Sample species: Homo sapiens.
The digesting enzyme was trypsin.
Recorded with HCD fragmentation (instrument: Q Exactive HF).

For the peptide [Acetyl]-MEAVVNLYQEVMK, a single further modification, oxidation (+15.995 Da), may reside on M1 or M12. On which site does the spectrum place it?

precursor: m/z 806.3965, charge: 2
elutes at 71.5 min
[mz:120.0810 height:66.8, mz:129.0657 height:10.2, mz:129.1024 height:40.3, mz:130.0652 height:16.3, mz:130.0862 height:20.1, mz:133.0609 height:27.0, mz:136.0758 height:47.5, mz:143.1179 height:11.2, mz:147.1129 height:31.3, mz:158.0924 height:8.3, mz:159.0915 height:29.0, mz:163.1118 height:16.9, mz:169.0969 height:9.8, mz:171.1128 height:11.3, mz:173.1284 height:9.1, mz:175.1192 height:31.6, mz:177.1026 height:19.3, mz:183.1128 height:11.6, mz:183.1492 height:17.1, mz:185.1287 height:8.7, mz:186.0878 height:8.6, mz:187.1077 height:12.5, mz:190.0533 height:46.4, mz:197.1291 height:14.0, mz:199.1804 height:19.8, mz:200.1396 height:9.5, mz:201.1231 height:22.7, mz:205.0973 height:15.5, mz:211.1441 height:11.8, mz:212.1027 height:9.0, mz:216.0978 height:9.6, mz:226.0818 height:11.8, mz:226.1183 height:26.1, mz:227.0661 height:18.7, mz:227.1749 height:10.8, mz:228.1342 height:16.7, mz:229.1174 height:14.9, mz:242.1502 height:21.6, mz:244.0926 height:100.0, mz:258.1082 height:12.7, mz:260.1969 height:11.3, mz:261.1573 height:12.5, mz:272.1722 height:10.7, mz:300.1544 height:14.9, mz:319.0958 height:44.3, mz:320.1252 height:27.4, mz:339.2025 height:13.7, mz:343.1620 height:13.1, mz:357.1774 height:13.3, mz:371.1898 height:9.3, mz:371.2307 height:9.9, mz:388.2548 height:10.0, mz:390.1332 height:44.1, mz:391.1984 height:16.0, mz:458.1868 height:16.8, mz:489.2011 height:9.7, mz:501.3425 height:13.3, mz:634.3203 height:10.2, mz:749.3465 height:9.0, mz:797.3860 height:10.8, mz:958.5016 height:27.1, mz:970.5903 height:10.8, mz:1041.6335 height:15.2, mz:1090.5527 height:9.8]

The site is M1, and the peptide is written [Acetyl]-M[Oxidation]EAVVNLYQEVMK. Ion(s) b1 at 190.0533, b2 at 319.0958 and b3 at 390.1332: match for M1, no match for M12.

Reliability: 0.99
Identified fragments: y1-18 at 129.1024; y1-17 at 130.0862; immonium Y at 136.0758; y1 at 147.1129; b1 at 190.0533; int(EAV) at 300.1544; b2 at 319.0958; int(QEV) at 357.1774; b3 at 390.1332; int(NLY) at 391.1984; b4 at 489.2011; y5 at 634.3203; y6 at 797.3860
Further peaks fit a co-eluting peptide: DQVDIAVQELLQLK, charge 2, m/z 806.46; its peaks: b2 at 244.0926; y2 at 260.1969; b3 at 343.1620; y3 at 388.2548; b4 at 458.1868; y4 at 501.3425; y8 at 970.5903; y9 at 1041.6335